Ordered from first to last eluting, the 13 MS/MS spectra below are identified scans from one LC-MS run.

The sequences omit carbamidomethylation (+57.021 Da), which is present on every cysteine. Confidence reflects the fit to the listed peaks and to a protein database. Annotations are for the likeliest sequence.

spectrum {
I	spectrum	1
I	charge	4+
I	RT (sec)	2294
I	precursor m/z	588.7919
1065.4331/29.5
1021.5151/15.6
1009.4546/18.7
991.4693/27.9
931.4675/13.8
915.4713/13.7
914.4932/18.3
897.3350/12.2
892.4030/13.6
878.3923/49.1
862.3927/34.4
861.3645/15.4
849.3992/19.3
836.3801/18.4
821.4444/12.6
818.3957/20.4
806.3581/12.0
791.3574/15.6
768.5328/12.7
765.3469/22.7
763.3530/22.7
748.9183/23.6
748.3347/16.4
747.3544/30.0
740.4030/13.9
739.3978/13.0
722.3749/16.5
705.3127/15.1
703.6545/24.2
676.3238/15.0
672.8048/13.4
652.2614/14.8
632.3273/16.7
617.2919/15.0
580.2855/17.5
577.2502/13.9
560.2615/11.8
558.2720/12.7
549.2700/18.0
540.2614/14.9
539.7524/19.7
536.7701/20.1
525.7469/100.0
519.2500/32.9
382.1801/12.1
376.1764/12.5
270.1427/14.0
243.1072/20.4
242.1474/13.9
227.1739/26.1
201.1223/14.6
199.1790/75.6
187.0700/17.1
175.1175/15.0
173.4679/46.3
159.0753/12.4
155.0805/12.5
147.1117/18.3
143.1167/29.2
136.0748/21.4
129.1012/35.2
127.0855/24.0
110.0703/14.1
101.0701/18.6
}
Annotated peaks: 376.1764 y3 +KDN, 676.3238 y6 +GDK, 763.3530 y7 +S, 382.1801 y7++, 878.3923 y8 +D, 991.4693 y9 +L, 560.2615 y10++ +Q, 617.2919 y11++ +N, 227.1739 b2 +LL, 861.3645 y8-NH3, 672.8048 y12-NH3++, 199.1790 a2, 101.0701 imm Q, 110.0703 imm H
Best hit: LLQEHQEIQNQLDSGDKKDN (confidence 0.90)

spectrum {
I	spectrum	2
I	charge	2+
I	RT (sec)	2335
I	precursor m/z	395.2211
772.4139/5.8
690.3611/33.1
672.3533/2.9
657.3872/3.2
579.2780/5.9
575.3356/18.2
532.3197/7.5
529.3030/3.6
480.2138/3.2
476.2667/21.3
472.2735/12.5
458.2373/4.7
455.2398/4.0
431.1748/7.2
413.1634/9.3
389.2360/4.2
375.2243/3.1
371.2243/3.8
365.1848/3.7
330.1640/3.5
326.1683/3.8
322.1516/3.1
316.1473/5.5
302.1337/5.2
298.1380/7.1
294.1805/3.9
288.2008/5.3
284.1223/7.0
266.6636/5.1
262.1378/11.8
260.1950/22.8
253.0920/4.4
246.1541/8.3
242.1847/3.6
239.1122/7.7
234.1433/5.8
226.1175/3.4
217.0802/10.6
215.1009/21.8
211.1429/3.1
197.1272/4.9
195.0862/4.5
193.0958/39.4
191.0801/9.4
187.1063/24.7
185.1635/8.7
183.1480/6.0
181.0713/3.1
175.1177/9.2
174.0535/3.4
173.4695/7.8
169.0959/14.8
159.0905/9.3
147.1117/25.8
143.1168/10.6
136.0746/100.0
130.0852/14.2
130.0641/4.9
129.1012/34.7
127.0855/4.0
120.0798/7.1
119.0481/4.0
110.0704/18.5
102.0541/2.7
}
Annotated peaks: 147.1117 y1 +K, 260.1950 y2 +L, 389.2360 y3 +E, 476.2667 y4 +S, 575.3356 y5 +V, 690.3611 y6 +D, 215.1009 b2 +VD, 129.1012 y1-H2O, 130.0852 y1-NH3, 242.1847 y2-H2O, 371.2243 y3-H2O, 672.3533 y6-H2O, 187.1063 a2, 284.1223 DVS-H2O internal, 298.1380 VSE-H2O internal, 302.1337 DVS internal, 316.1473 VSE internal, 330.1640 SEL internal, 431.1748 DVSE internal, 102.0541 imm E
Best hit: VDVSELK (confidence 0.99)

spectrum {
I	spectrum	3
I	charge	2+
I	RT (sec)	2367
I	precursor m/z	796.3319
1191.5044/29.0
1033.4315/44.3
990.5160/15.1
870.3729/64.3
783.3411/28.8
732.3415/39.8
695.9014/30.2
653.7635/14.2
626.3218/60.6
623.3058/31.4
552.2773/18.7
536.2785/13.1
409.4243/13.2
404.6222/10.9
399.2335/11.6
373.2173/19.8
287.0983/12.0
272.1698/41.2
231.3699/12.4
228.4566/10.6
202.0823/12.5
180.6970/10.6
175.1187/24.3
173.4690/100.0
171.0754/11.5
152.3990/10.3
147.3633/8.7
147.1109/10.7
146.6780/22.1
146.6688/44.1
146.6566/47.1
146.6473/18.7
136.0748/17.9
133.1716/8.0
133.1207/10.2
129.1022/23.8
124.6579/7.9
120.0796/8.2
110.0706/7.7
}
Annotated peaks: 175.1187 y1 +R, 272.1698 y2 +P, 373.2173 y3 +T, 536.2785 y4 +Y, 623.3058 y5 +S, 783.3411 y6 +C, 870.3729 y7 +S, 1033.4315 y8 +Y, 1191.5044 y10 +GT, 287.0983 b3 +DNG, 202.0823 a2, 136.0748 imm Y
Best hit: DNGNGTYSCSYTPR (confidence 0.90)

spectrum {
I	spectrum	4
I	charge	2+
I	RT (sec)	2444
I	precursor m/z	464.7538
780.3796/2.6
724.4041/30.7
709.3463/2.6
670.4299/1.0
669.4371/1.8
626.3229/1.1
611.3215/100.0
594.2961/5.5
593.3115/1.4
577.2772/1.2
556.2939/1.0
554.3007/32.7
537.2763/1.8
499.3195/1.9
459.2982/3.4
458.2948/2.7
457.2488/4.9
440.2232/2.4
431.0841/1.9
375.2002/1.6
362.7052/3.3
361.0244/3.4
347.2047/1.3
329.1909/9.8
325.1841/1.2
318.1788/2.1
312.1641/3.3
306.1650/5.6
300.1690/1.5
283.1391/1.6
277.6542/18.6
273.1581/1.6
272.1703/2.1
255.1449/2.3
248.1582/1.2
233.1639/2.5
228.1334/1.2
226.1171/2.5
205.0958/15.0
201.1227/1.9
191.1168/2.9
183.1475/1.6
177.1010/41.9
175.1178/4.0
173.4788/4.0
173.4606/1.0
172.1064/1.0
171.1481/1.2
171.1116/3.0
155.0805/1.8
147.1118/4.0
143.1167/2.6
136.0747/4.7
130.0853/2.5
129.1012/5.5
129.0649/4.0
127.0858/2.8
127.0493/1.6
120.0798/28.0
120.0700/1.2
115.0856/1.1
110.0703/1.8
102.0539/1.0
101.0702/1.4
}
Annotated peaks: 175.1178 y1 +R, 272.1703 y2 +P, 329.1909 y3 +G, 457.2488 y4 +Q, 554.3007 y5 +P, 277.6542 y5++, 611.3215 y6 +G, 306.1650 y6++, 724.4041 y7 +I, 362.7052 y7++, 205.0958 b2 +GF, 318.1788 b3 +I, 375.2002 b4 +G, 255.1449 y2-NH3, 312.1641 y3-NH3, 440.2232 y4-NH3, 537.2763 y5-NH3, 594.2961 y6-NH3, 300.1690 b3-H2O, 177.1010 a2, 347.2047 a4, 127.0858 GP-CO internal, 143.1167 IG-CO internal, 155.0805 GP internal, 171.1116 IG internal, 226.1171 PQ internal, 283.1391 GPQ internal, 101.0702 imm Q, 120.0798 imm F
Best hit: GFIGPQGPR (confidence 0.99)

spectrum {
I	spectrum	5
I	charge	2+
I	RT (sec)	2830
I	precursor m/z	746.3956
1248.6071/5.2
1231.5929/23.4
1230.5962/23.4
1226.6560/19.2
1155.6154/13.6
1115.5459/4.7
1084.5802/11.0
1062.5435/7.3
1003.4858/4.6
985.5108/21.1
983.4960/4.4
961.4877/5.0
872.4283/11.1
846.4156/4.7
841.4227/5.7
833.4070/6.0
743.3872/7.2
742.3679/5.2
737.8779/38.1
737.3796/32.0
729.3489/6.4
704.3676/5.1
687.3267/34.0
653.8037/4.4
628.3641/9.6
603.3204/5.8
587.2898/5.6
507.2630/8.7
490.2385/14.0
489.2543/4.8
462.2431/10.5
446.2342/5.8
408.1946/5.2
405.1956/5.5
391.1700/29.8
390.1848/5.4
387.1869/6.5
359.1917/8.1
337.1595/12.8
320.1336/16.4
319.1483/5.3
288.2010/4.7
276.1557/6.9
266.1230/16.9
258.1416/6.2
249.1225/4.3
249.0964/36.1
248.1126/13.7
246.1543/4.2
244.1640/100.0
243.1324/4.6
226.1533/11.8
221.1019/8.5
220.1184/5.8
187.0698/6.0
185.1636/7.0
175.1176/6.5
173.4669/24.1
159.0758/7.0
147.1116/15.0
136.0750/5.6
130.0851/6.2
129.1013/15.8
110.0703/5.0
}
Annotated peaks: 147.1116 y1 +K, 244.1640 y2 +P, 359.1917 y3 +D, 628.3641 y6 +GVL, 743.3872 y7 +D, 872.4283 y8 +E, 985.5108 y9 +L, 1084.5802 y10 +V, 1155.6154 y11 +A, 1226.6560 y12 +A, 266.1230 b2 +QH, 337.1595 b3 +A, 408.1946 b4 +A, 507.2630 b5 +V, 1248.6071 b12, 129.1013 y1-H2O, 130.0851 y1-NH3, 226.1533 y2-H2O, 248.1126 b2-H2O, 249.0964 b2-NH3, 319.1483 b3-H2O, 320.1336 b3-NH3, 390.1848 b4-H2O, 391.1700 b4-NH3, 489.2543 b5-H2O, 490.2385 b5-NH3, 603.3204 b6-NH3, 1230.5962 b12-H2O, 1231.5929 b12-NH3, 737.3796 precursor-H2O++, 737.8779 precursor-NH3++, 243.1324 LE internal, 110.0703 imm H
Best hit: QHAAVLEDGVLDPK (confidence 0.99)

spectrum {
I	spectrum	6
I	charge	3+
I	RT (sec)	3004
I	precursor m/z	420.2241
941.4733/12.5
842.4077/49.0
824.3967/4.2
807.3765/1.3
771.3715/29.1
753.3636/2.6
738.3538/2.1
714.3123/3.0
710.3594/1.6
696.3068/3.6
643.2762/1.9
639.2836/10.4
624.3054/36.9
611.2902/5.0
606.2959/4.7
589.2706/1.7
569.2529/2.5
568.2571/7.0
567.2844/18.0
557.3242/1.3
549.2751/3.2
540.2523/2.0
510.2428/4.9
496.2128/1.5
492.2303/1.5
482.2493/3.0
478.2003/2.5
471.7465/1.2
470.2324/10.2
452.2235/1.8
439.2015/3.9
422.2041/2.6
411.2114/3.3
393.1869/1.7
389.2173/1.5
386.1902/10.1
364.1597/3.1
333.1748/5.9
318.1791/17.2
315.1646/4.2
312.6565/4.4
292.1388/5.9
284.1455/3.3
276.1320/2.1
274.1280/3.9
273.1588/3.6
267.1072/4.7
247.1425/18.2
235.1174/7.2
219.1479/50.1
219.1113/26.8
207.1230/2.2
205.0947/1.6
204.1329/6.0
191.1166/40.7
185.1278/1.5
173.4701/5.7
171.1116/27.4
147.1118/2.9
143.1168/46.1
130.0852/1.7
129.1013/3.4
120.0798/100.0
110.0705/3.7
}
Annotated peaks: 147.1118 y1 +K, 204.1329 y2 +G, 333.1748 y3 +E, 470.2324 y4 +H, 567.2844 y5 +P, 284.1455 y5++, 624.3054 y6 +G, 312.6565 y6++, 771.3715 y7 +F, 386.1902 y7++, 842.4077 y8 +A, 941.4733 y9 +V, 171.1116 b2 +VA, 318.1791 b3 +F, 129.1013 y1-H2O, 130.0852 y1-NH3, 315.1646 y3-H2O, 452.2235 y4-H2O, 549.2751 y5-H2O, 606.2959 y6-H2O, 753.3636 y7-H2O, 824.3967 y8-H2O, 143.1168 a2, 191.1166 AF-CO internal, 205.0947 FG internal, 207.1230 PH-CO internal, 219.1113 AF internal, 219.1479 FV-CO internal, 235.1174 PH internal, 247.1425 FV internal, 267.1072 HE internal, 276.1320 AFG internal, 292.1388 GPH internal, 364.1597 PHE internal, 389.2173 AFVA internal, 110.0705 imm H, 120.0798 imm F
Best hit: VAFVAFGPHEGK (confidence 0.99)

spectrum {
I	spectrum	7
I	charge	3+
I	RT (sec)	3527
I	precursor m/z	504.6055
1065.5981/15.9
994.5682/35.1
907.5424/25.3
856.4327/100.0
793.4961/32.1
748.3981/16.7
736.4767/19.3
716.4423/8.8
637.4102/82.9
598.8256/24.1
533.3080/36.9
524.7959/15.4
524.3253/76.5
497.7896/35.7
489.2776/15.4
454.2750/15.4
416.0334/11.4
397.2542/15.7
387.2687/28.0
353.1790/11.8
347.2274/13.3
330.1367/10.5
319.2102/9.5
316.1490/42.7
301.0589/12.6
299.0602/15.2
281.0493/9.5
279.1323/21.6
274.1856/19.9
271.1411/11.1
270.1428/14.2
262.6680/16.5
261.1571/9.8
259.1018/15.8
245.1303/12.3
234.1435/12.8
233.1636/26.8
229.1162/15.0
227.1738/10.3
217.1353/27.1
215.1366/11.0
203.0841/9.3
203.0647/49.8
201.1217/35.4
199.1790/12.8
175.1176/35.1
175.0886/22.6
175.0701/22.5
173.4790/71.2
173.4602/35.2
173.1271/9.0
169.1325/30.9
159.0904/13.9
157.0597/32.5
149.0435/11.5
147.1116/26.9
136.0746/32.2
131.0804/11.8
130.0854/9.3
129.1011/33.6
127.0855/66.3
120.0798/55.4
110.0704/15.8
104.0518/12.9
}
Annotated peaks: 175.1176 y1 +R, 274.1856 y2 +V, 387.2687 y3 +I, 524.3253 y4 +H, 262.6680 y4++, 637.4102 y5 +I, 319.2102 y5++, 736.4767 y6 +V, 793.4961 y7 +G, 397.2542 y7++, 907.5424 y8 +N, 454.2750 y8++, 994.5682 y9 +S, 497.7896 y9++, 1065.5981 y10 +A, 533.3080 y10++, 598.8256 y11++ +M, 203.0647 b2 +SD, 316.1490 b3 +L, 489.2776 y9-NH3++, 524.7959 y10-NH3++, 175.0701 a2, 175.0886 MA-CO internal, 201.1217 DL-CO internal, 203.0841 MA internal, 217.1353 LM-CO internal, 229.1162 DL internal, 245.1303 LM internal, 259.1018 SNG internal, 330.1367 ASNG internal, 104.0518 imm M, 110.0704 imm H
Best hit: SDLMASNGVIHIVR (confidence 0.99)

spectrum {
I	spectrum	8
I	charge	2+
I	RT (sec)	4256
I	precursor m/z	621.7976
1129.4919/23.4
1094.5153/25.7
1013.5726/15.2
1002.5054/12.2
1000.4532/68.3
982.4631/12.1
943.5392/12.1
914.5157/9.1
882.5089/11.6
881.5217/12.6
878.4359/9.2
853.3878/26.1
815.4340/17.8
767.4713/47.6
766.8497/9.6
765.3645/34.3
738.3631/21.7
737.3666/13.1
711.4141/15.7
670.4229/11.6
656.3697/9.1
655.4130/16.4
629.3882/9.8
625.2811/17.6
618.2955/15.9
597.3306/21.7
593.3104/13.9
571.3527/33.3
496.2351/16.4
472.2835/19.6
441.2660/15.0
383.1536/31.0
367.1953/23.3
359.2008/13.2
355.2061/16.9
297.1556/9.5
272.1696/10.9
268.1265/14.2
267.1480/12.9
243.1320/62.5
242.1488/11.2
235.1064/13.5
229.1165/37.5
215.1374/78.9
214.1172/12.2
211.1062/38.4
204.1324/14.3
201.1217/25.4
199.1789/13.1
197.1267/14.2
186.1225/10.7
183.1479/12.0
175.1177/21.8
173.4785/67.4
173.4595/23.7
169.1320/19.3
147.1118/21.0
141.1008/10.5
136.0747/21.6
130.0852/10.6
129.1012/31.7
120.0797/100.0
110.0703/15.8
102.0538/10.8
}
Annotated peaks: 147.1118 y1 +K, 204.1324 y2 +G, 367.1953 y3 +Y, 496.2351 y4 +E, 625.2811 y5 +E, 738.3631 y6 +L, 853.3878 y7 +D, 1000.4532 y8 +F, 1129.4919 y9 +E, 243.1320 b2 +IE, 129.1012 y1-H2O, 130.0852 y1-NH3, 186.1225 y2-H2O, 215.1374 a2, 102.0538 imm E, 120.0797 imm F, 136.0747 imm Y
Best hit: IEFDLEEYGK (confidence 0.99)
Probable co-eluting peptide: RFEQGFITDPVVLSPR (3+, m/z 621.00): 175.1177 y1, 272.1696 y2, 359.2008 y3, 472.2835 y4, 571.3527 y5, 618.2955 b5, 670.4229 y6, 765.3645 b6, 767.4713 y7, 1094.5153 b9

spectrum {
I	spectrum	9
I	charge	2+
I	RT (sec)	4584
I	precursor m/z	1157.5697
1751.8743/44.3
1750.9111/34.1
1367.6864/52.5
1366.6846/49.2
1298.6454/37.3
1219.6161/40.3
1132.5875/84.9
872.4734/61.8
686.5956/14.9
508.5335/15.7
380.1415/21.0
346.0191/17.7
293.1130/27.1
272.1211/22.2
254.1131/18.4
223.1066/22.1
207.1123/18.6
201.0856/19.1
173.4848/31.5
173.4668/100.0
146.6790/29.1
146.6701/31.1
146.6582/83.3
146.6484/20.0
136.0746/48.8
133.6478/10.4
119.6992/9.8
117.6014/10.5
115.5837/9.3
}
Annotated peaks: 872.4734 y8, 1132.5875 y10 +PY, 1219.6161 y11 +S, 1366.6846 y12 +F, 201.0856 b2 +EA, 272.1211 b3 +A, 254.1131 b3-H2O, 136.0746 imm Y, 1367.6864 y12 M+1
Best hit: EAAYEPSTVFSPYPNSLQSVK (confidence 0.90)

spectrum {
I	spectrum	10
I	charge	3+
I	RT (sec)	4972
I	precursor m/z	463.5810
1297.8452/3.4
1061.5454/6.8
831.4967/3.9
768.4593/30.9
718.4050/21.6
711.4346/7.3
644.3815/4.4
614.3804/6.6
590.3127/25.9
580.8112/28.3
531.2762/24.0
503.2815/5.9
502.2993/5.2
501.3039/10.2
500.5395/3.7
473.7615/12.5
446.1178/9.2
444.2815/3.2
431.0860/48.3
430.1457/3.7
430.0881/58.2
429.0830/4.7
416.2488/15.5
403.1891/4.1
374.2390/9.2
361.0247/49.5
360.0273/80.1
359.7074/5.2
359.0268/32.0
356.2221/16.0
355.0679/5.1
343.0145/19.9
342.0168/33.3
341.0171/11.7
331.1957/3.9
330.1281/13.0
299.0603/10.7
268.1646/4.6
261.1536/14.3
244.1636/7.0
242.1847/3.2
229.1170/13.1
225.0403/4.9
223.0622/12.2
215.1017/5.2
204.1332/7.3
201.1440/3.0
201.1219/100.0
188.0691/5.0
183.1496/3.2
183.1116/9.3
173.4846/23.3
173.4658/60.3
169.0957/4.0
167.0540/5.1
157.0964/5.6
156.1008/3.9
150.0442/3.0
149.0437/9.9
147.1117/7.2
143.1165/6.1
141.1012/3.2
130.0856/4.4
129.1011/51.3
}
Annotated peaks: 147.1117 y1 +K, 204.1332 y2 +G, 261.1536 y3 +G, 374.2390 y4 +L, 503.2815 y5 +E, 590.3127 y6 +S, 718.4050 y7 +K, 359.7074 y7++, 831.4967 y8 +L, 416.2488 y8++, 473.7615 y9++ +D, 1061.5454 y10 +D, 531.2762 y10++, 580.8112 y11++ +V, 229.1170 b2 +DL, 129.1011 y1-H2O, 130.0856 y1-NH3, 201.1219 a2, 330.1281 VDD internal
Best hit: DLVDDLKSELGGK (confidence 0.99)

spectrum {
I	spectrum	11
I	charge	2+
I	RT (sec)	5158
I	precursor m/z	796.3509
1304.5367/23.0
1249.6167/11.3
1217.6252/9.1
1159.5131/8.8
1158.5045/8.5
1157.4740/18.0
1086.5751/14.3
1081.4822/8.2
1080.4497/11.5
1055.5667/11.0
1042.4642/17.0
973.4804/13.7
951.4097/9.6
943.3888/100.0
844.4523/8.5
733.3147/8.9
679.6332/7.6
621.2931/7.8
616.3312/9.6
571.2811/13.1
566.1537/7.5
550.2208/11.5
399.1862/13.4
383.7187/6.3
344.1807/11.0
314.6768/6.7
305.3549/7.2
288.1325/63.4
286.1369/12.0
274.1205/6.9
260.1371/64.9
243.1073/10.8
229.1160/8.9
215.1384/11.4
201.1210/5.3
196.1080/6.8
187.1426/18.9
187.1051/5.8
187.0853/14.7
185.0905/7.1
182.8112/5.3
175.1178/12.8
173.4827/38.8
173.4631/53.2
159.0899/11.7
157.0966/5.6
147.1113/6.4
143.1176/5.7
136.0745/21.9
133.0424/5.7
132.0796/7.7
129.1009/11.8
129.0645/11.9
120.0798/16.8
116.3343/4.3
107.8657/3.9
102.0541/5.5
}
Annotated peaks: 147.1113 y1 +K, 571.2811 y4 +FNY, 943.3888 y7 +PCD, 1042.4642 y8 +V, 1157.4740 y9 +D, 1304.5367 y10 +F, 288.1325 b2 +TW, 550.2208 b4 +FD, 129.1009 y1-H2O, 260.1371 a2, 120.0798 imm F, 133.0424 imm C(cam), 136.0745 imm Y, 159.0899 imm W
Best hit: TWFDVPCDFNYK (confidence 0.99)

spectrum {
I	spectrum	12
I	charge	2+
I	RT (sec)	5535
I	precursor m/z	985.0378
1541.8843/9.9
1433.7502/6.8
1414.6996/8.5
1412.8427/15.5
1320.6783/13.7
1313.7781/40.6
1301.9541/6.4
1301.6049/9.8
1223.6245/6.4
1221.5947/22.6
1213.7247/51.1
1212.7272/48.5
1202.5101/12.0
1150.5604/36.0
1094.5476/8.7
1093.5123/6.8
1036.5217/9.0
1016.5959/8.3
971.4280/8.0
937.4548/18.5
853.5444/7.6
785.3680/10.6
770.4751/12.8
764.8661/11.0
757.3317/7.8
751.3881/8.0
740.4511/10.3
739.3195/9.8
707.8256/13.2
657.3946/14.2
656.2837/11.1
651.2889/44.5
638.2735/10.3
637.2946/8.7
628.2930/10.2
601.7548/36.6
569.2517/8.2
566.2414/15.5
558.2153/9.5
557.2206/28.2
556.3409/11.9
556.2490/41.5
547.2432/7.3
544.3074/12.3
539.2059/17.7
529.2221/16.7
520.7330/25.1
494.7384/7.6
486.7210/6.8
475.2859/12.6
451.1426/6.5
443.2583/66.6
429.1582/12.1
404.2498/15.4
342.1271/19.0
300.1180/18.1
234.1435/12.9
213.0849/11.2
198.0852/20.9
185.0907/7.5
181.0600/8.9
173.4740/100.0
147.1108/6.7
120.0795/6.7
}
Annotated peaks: 147.1108 y1 +K, 443.2583 y5, 556.3409 y6 +L, 853.5444 y9 +LAL, 1212.7272 y12 +PVY, 1313.7781 y13 +T, 657.3946 y13++, 1412.8427 y14 +V, 185.0907 b2 +SP, 300.1180 b3 +D, 429.1582 b4 +E, 557.2206 b6 +GA, 656.2837 b7 +V, 757.3317 b8 +T, 539.2059 b6-H2O, 638.2735 b7-H2O, 739.3195 b8-H2O, 529.2221 a6, 628.2930 a7, 342.1271 PDE internal, 544.3074 PVYLA internal, 569.2517 PDEGAV internal, 1213.7247 y12 M+1
Best hit: SPDEGAVTPVYLALLPAGAK (confidence 0.99)

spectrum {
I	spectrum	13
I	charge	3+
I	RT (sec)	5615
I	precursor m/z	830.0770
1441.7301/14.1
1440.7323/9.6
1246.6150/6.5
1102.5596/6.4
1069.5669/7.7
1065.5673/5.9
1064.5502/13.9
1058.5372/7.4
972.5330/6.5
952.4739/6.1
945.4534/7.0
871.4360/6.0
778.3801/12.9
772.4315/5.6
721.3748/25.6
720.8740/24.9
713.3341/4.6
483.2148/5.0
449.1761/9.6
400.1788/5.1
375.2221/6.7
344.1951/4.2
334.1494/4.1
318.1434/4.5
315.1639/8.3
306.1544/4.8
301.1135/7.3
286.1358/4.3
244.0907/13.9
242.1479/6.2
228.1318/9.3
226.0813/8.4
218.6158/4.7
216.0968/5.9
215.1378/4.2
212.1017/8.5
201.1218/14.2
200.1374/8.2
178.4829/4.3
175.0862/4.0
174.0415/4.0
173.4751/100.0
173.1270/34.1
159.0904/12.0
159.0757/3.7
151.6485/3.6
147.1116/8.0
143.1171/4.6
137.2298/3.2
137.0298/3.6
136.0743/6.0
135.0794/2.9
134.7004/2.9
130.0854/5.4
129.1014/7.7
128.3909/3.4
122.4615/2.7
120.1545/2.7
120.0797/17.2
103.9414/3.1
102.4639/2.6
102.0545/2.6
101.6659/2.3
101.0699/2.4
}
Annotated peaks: 147.1116 y1 +K, 375.2221 y3 +ID, 772.4315 y6 +FHL, 972.5330 y8 +TV, 1440.7323 y12, 720.8740 y12++, 778.3801 y13++ +D, 871.4360 y14++ +W, 201.1218 b2 +SL, 315.1639 b3 +N, 129.1014 y1-H2O, 130.0854 y1-NH3, 483.2148 b5-H2O, 173.1270 a2, 286.1358 EGV internal, 301.1135 NEG internal, 400.1788 NEGV internal, 449.1761 FWD internal, 101.0699 imm Q, 102.0545 imm E, 120.0797 imm F, 159.0904 imm W, 721.3748 y12++ M+1, 1441.7301 y12 M+1
Best hit: SLNEGVFWDPNQETVFHLIDK (confidence 0.90)

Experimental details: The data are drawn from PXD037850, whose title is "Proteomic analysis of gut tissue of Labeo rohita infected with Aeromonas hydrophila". The sample originates from Labeo rohita. Recorded for this sample: material: intestine tissue; treatment: vehicle (PBS injection); time: 48 hours post infection. Protein cleavage by trypsin. Acquisition: HCD on Orbitrap Fusion.